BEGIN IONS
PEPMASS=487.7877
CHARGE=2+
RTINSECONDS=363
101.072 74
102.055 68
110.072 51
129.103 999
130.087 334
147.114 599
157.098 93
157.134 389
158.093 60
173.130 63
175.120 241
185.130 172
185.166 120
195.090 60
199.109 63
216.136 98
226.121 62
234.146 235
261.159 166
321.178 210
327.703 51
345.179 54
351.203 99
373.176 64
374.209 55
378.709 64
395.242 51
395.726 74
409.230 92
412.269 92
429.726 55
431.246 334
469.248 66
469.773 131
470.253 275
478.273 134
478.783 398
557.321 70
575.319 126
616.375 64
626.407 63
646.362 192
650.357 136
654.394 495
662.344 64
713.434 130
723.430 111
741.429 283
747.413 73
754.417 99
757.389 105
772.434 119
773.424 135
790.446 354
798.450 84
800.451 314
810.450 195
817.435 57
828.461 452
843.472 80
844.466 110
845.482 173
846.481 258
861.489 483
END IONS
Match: LAARLESSK
Match confidence: near certain, 99%
Other candidates: -
Monoisotopic mass: 973.5556 Da
Error: +5.3 ppm
Protein: Phosphoribosylamine--glycine ligase (purD, A0A8S0WN31)
Residues: 95-103
Precursor neutral mass: 973.561 Da
Peak identities:
- 102.06: immonium E
- 129.10: y1-H2O
- 130.09: y1-NH3
- 147.11: y1
- 157.13: a2
- 185.13: b2
- 216.14: y2-H2O
- 234.15: y2
- 321.18: y3
- 327.70: b6^2+
- 351.20: y6-H2O^2+
- 395.24: b4-NH3
- 395.73: y7^2+
- 412.27: b4
- 431.25: y8^2+
- 478.78: prec-H2O^2+
- 654.39: b6
- 713.43: a7
- 741.43: b7
- 772.43: y7-H2O
- 773.42: y7-NH3
- 790.45: y7
- 810.45: b8-H2O
- 828.46: b8
- 843.47: y8-H2O
- 861.49: y8

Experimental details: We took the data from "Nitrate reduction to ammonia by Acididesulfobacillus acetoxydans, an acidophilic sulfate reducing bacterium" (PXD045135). The specimen is from Acididesulfobacillus acetoxydans. Experimental condition: strain: DSM 29876; material: cells; medium: anoxic basal medium with glycerol and yeast extract; time: mid-exponential phase; treatment: nitrate as electron acceptor (20 mM nitrate). Protein digestion was performed with trypsin. MS instrument: Orbitrap Exploris 480 | fragmentation: HCD.